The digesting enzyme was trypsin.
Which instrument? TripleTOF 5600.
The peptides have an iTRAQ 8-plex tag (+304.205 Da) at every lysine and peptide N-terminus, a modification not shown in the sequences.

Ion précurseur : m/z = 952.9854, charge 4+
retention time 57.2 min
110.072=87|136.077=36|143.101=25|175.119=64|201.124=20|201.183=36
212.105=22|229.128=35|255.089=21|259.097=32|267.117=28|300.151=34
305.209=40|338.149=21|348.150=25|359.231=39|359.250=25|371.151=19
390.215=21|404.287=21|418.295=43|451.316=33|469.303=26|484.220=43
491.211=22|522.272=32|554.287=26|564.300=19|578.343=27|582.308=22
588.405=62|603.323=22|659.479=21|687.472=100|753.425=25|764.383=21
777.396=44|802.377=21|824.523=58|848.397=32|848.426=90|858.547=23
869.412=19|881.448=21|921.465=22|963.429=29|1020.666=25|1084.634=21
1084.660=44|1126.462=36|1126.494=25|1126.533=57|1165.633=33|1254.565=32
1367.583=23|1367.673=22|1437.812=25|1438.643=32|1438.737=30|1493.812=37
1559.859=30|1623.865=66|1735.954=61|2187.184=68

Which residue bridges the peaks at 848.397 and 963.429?
The gap amounts to 115.032; the matching residue is aspartate (D) at residue mass 115.027.

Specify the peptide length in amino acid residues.
It has 33 residues.

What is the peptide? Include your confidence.
ILGVHIM[+15.9949]APNAGELIHEAAIALQYDASSEDIAR - 0.99

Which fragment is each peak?
110.072 is imm. H | 136.077 is imm. Y | 175.119 is y1 | 229.128 is y2-NH3 | 305.209 is tag ion | 418.295 is b1 | 469.303 is b6++ | 578.343 is b8++ | 588.405 is b3 | 687.472 is b4 | 753.425 is b19+++ | 824.523 is b5 | 848.397 is y8 | 963.429 is y9 | 1084.660 is b7 | 1126.494 is y10 | 1254.565 is y11 | 1437.812 is b11 | 1623.865 is b13 | 2187.184 is b18

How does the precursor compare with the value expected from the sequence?
The m/z calculates to 953.0016, so the error is -17.0 ppm.

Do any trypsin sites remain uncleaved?
None were missed.